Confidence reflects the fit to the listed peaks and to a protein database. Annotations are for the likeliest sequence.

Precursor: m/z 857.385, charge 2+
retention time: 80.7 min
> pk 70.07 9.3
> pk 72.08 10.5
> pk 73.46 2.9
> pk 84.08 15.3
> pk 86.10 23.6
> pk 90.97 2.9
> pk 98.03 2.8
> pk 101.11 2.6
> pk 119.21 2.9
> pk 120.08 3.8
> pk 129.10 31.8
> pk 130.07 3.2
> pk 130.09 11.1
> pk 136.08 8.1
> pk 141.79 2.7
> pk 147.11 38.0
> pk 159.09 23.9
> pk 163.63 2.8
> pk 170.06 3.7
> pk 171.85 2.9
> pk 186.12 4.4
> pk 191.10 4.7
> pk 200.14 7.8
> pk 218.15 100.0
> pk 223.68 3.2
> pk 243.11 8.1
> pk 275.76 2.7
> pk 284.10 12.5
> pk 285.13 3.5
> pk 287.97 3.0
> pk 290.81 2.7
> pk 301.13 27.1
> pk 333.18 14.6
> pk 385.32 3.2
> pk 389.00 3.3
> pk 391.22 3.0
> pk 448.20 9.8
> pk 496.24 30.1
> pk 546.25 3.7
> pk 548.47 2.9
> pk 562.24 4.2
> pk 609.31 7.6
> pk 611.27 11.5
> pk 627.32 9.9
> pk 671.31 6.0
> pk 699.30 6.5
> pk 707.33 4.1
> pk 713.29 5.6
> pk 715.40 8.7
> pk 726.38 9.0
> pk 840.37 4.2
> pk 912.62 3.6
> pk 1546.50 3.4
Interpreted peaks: 147.11 y1; 218.15 y2; 333.18 y3; 496.24 y4; 611.27 y5; 707.33 y12²⁺; 301.13 b2; 448.20 b3; 562.24 b4; 699.30 b5; 129.10 y1-H2O; 130.09 y1-NH3; 200.14 y2-H2O; 284.10 b2-NH3; 671.31 a5; 285.13 int. HF; 546.25 int. FNHF; 72.08 imm V; 84.08 imm K-NH3; 101.11 imm K; 120.08 imm F; 136.08 imm Y; 159.09 imm W
Proposed sequence: WNFNHFTGVDYDAK - 99%
Chemical formula: C80H104N20O23 | Matched intensity: 72% | Backbone bonds with an ion: 9 of 13 | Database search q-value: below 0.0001 | From protein: Alpha-amylase (CNAG_03146, J9VPG5) | Position in protein: 223-236 | Taxon: Cryptococcus neoformans | Neutral mass: 1712.755 Da | Order not fixed by the main ion series: W1-N2, F6-V9

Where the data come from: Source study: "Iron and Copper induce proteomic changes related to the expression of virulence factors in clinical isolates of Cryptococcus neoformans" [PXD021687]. The sample material stems from Cryptococcus neoformans VNI. Conditions of this sample: strain: clinical isolate 2807 (VNI); material: cytoplasmic protein extract of yeast cells; medium: minimal medium. Digested with trypsin. For these measurements the instrument was Q Exactive HF.